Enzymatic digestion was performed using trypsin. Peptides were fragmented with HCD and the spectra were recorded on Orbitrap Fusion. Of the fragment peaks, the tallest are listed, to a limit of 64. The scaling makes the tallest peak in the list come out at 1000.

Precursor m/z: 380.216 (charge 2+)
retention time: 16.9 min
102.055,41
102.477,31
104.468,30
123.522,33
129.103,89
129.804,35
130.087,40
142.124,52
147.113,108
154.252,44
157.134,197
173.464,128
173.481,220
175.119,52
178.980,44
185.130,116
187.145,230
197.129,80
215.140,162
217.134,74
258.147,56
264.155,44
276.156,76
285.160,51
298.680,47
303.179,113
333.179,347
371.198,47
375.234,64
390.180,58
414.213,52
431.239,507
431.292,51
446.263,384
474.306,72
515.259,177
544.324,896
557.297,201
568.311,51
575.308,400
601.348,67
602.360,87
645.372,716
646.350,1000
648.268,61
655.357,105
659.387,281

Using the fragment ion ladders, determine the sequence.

The precursor's neutral mass is 758.417 Da, given m/z 380.216 and charge 2+.

y ladder from the C-terminus, baseline water + proton = 19.018:
y1 147.113: +128.095 = K
y2 276.156: +129.043 = E
y3 333.179: +57.023 = G
y4 446.263: +113.084 = L/I
y5 575.308: +129.045 = E
y6 646.350: +71.042 = A
Step from the last y ion to MH+: 113.07 = L/I

Sequence matched: LAEIGEK (theoretical mass 758.417 Da). Telling L from I takes more than these masses.

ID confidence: 0.99
Assignments: immonium E at 102.06, y1-18 at 129.10, y1-17 at 130.09, y1 at 147.11, a2 at 157.13, b2 at 185.13, y2-18 at 258.15, y2 at 276.16, y3 at 333.18, internal AEIG at 371.20, y4 at 446.26, y5-18 at 557.30, y5 at 575.31, y6 at 646.35